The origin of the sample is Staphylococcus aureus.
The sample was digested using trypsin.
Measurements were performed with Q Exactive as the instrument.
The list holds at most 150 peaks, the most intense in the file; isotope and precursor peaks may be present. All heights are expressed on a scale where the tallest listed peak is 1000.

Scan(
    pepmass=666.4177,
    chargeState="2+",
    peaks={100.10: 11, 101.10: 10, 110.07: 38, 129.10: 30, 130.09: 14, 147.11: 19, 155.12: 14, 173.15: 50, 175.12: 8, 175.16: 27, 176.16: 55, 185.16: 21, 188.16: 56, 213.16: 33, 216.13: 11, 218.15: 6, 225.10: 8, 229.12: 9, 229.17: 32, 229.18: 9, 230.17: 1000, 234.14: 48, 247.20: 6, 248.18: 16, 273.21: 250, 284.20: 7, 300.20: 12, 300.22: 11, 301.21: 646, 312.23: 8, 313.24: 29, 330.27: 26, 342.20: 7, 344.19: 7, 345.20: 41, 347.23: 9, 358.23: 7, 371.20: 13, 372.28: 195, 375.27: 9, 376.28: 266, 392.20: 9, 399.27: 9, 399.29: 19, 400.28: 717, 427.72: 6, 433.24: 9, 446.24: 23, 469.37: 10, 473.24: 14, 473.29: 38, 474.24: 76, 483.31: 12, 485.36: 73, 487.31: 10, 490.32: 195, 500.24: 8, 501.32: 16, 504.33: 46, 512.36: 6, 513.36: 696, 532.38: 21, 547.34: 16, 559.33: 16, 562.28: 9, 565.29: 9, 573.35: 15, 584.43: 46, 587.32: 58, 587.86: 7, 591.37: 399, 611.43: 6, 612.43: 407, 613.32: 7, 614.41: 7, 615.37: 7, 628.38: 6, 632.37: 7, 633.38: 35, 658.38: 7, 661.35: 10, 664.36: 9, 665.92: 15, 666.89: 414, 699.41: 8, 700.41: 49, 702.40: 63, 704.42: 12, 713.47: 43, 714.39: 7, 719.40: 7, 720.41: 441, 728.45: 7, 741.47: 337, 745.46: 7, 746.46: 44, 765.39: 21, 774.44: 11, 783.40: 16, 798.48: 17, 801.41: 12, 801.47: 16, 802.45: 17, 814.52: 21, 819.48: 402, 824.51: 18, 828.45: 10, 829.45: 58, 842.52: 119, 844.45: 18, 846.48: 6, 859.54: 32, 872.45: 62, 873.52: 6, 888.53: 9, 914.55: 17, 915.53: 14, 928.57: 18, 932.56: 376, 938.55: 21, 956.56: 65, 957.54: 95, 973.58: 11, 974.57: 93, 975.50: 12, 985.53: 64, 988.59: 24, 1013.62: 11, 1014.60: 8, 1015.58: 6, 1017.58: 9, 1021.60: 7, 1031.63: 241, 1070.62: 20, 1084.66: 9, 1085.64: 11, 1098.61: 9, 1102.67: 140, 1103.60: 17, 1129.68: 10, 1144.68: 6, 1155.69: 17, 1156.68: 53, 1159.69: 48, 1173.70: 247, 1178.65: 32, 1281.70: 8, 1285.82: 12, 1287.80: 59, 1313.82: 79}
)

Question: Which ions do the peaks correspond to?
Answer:
376.28: y1
490.32: y2
591.37: y3
720.41: y4
819.48: y5
932.56: y6
1031.63: y7
301.21: b1
400.28: b2
513.36: b3
612.43: b4
741.47: b5
842.52: b6
956.56: b7
473.29: y2-NH3
573.35: y3-H2O
702.40: y4-H2O
801.47: y5-H2O
802.45: y5-NH3
914.55: y6-H2O
915.53: y6-NH3
1013.62: y7-H2O
1014.60: y7-NH3
824.51: b6-H2O
938.55: b7-H2O
273.21: a1
372.28: a2
485.36: a3
584.43: a4
713.47: a5
814.52: a6
928.57: a7
185.16: VL-CO internal
213.16: VL internal
229.12: VE internal
312.23: VLV internal
342.20: LVE internal
230.17: intact tag

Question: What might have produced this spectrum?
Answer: [+229.1629]-AVLVETNK[+229.1629]
Probability correct: 99%
Other possibilities: none close

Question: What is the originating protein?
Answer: Glutamine--fructose-6-phosphate aminotransferase [isomerizing] (glmS, P64227), residues 356 to 363.

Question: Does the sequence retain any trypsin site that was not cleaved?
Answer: No, none.

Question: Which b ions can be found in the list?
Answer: b1, b2, b3, b4, b5, b6 and b7.

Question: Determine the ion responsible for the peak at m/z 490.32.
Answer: That peak, m/z 490.32, is y2: the last 2 residues (NK), charge 1+.